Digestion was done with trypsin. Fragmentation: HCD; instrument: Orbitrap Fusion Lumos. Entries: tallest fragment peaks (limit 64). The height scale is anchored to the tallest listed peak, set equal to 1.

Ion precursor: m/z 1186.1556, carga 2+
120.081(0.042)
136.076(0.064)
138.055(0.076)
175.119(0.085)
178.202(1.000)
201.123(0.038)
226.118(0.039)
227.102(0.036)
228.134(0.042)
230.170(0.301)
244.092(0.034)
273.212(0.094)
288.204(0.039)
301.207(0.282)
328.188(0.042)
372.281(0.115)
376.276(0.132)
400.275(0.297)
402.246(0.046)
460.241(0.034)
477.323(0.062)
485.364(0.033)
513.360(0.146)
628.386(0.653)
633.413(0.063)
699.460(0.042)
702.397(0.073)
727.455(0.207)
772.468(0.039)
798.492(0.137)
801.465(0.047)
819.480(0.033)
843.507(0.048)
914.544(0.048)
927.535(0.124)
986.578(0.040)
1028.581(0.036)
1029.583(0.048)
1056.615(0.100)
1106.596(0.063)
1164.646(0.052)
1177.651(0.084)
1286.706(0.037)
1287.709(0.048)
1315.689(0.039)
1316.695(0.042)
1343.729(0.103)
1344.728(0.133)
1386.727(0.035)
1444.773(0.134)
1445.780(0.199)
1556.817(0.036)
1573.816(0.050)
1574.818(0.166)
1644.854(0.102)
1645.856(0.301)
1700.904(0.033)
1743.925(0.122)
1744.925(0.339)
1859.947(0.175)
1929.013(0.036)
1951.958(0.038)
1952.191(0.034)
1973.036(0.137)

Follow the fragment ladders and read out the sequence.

The neutral mass of the precursor (m/z 1186.1556, 2+) is 2370.297 Da.

Start at 19.018 (water plus a proton) and follow the y series from the C-terminus:
y1 175.119: +156.101 = R
y2 288.204: +113.085 = L/I
y(n) 402.246: +114.042 = maybe N, or G + G
y(n) 772.468: +370.222 = a stretch that the mass alone does not identify
y(n) 843.507: +71.039 = A
y(n) 914.544: +71.037 = A
y(n) 1056.615: +142.071 = maybe A + A
y(n) 1286.706: +230.091 = a mass that would fit E + T, or M + V
y(n) 1343.729: +57.023 = G
y(n) 1444.773: +101.044 = T
y(n) 1573.816: +129.043 = E
y(n) 1644.854: +71.038 = A
y(n) 1743.925: +99.071 = V
Step from the last y ion to MH+: 627.38 = a stretch that the mass alone does not identify

Start at 1.007 (a proton) and follow the b series from the N-terminus:
b1 301.207: +300.200 = A with the terminal +229.16
b2 400.275: +99.068 = V
b3 513.360: +113.085 = L/I
b4 628.386: +115.026 = D
b5 727.455: +99.069 = V
b6 798.492: +71.037 = A
b7 927.535: +129.043 = E
b8 1028.581: +101.046 = T
b(n) 1315.689: +287.108 = a mass that would fit T + W
b(n) 1386.727: +71.038 = A
b(n) 1700.904: +314.177 = a stretch that the mass alone does not identify

Given the precursor mass, the b ion at 1386.727 and the y ion at 914.544 break bonds that are 71.04 apart: A
Given the precursor mass, the b ion at 1700.904 and the y ion at 772.468 break bonds that are 101.06 apart: T
Given the precursor mass, the b ion at 1700.904 and the y ion at 402.246 break bonds that are 269.16 apart: a stretch that the mass alone does not identify

These singly charged ions give only part of the sequence: [TMT6plex]-AVLDVAETG[230.091]AAAAT[269.16][114.042]LR. Mass does not tell L from I, so L stands for either.

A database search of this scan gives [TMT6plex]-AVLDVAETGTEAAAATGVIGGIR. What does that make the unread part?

230.091 = TE (calculated 230.090)
269.16 = GVI (calculated 269.174)
114.042 = GG (calculated 114.043)
The peptide's calculated mass is 2370.296 Da.

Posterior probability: 99%
Identified fragments:
| m/z | ion |
|---|---|
| 628.386 | b4 |
| 230.170 | intact tag |
| 400.275 | b2 |
| 301.207 | b1 |
| 727.455 | b5 |
| 1445.780 | y16 isotope |
| 513.360 | b3 |
| 798.492 | b6 |
| 1444.773 | y16 |
| 1344.728 | y15 isotope |
| 927.535 | b7 |
| 1743.925 | y19 |
| 372.281 | a2 |
| 1343.729 | y15 |
| 1644.854 | y18 |
| 1056.615 | y12 |
| 273.212 | a1 |
| 175.119 | y1 |
| 1177.651 | p-NH3++ |
| 1573.816 | y17 |
| 914.544 | y10 |
| 843.507 | y9 |
| 1287.709 | y14 isotope |
| 402.246 | y4 |
| 699.460 | a5 |
| 328.188 | int VLD |
| 228.134 | int IGG |
| 1316.695 | b11 isotope |
| 772.468 | y8 |
| 1315.689 | b11 |
| 288.204 | y2 |
| 1286.706 | y14 |
| 1028.581 | b8 |
| 1386.727 | b12 |
| 1700.904 | b16 |
| 485.364 | a3 |